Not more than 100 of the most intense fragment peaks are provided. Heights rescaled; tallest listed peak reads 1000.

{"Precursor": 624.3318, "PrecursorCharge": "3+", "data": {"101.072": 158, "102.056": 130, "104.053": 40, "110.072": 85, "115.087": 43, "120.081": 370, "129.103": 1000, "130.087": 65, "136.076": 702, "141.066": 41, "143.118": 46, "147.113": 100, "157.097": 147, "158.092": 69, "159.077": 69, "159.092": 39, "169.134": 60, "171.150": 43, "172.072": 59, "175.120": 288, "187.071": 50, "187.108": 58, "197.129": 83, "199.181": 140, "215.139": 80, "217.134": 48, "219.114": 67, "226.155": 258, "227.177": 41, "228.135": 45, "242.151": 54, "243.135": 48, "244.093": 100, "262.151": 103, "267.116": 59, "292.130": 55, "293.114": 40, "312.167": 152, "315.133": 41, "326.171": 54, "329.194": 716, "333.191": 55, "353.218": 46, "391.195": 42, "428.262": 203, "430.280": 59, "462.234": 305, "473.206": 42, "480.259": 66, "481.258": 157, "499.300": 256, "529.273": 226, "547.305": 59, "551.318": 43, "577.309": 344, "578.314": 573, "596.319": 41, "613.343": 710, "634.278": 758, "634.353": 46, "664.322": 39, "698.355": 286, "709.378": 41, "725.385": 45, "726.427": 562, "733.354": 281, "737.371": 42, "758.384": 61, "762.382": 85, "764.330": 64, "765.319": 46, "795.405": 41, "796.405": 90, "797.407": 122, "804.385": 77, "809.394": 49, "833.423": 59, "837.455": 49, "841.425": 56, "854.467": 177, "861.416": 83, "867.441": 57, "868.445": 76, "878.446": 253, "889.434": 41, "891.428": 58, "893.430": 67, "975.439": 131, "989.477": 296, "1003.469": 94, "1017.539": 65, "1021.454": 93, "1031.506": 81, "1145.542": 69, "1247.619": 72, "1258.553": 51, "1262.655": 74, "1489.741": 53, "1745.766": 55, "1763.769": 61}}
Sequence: GVPKPVEM[Oxidation]YQLNAVPGR
Confidence: near certain, 99%
Not ruled out: -
PTMs: oxidation on M8
Explained intensity: 43%
Backbone bonds with an ion: 8 of 16
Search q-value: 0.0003
Peaks accounted for: {"175.120": "y1", "329.194": "y3", "428.262": "y4", "499.300": "y5", "613.343": "y6", "726.427": "y7", "1489.741": "y13", "157.097": "b2", "158.092": "y1-NH3", "312.167": "y3-NH3", "596.319": "y6-NH3", "837.455": "y8-NH3", "129.103": "a2", "226.155": "a3", "326.171": "internal PVE", "473.206": "internal PVEM[Oxidation]", "551.318": "internal PKPVE", "698.355": "internal PKPVEM[Oxidation]", "764.330": "internal PVEM[Oxidation]YQ", "101.072": "imm Q", "102.056": "imm E", "104.053": "imm M", "136.076": "imm Y"}

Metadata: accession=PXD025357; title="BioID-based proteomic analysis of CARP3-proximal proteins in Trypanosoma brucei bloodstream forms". Biological source: Trypanosoma brucei. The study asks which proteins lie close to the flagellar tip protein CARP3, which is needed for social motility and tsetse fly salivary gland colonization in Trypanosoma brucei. Sample conditions: material: cells; time: bloodstream form. The protein sample was treated with trypsin for digestion. Which instrument? Q Exactive. Fragments with a clear isotope pattern were recalculated as singly charged ions.